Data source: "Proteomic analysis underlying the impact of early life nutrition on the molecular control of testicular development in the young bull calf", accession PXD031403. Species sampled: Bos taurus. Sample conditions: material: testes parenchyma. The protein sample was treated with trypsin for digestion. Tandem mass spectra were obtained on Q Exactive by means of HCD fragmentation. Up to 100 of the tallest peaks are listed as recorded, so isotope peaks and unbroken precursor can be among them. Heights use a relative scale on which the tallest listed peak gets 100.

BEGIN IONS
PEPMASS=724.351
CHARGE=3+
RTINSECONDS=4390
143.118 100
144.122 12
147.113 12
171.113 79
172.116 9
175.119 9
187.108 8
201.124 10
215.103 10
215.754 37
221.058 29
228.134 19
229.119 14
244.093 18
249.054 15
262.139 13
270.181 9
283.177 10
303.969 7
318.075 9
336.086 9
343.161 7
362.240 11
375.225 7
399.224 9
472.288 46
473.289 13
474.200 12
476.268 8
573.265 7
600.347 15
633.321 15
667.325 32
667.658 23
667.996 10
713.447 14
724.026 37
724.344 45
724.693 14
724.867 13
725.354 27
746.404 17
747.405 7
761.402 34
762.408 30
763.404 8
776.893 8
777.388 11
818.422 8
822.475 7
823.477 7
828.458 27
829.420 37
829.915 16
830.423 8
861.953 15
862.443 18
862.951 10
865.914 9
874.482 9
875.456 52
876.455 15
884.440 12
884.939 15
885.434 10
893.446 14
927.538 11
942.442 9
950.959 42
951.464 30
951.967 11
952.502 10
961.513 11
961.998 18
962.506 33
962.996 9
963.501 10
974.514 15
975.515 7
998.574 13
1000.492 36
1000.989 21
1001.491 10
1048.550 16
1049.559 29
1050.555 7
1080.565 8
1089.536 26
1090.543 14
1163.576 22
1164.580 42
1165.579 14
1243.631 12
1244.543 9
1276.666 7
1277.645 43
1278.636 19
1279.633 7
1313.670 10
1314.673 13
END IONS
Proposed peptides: unknown
Measured neutral mass: 2170.031 Da